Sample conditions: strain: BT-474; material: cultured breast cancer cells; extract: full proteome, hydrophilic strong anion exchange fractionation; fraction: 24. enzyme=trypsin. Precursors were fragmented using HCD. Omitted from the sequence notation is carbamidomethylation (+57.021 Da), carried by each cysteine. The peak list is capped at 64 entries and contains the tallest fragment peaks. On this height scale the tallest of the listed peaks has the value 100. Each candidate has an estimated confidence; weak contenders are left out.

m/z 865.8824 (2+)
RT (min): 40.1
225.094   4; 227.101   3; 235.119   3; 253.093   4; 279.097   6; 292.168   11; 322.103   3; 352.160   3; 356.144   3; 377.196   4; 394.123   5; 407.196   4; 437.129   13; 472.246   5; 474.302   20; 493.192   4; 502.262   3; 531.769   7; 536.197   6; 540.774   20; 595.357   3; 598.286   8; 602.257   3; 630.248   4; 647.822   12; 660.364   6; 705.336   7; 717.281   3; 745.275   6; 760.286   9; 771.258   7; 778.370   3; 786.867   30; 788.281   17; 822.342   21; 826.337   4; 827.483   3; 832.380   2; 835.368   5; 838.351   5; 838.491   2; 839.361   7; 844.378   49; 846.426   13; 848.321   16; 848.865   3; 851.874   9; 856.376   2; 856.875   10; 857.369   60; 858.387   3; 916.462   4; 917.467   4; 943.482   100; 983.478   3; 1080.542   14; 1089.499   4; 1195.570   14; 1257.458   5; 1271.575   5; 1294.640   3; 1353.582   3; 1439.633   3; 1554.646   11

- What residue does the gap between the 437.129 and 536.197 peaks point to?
  Spacing 99.068 -> valine (V), residue mass 99.068.

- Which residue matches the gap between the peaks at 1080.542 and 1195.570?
  With a residue mass of 115.027, aspartate (D) matches the gap of 115.028.

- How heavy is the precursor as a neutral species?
  1729.750 Da, calculated as (m/z − 1.00728) × 2.

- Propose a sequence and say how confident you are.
  [Carbamyl]-DYDVDHPGEADSVLR (99%)

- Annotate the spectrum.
  235.119: internal-HP; 253.093: internal-DH; 279.097: internal-YD; 322.103: b2; 352.160: internal-VDH; 437.129: b3; 472.246: y9++; 474.302: y4; 493.192: internal-YDVD; 531.769: y10-H2O++; 536.197: b4; 540.774: y10++; 598.286: y11++; 647.822: y12++; 660.364: y6; 705.336: y13++; 760.286: a6; 786.867: y14++; 788.281: b6; 846.426: y8; 856.875: prec-H2O++; 857.369: prec-NH3++; 943.482: y9; 1080.542: y10; 1195.570: y11; 1257.458: b11; 1294.640: y12

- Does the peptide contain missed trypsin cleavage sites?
  The peptide contains none.

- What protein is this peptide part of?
  SURP and G-patch domain-containing protein 2 (SUGP2, Q8IX01), residues 190 to 204.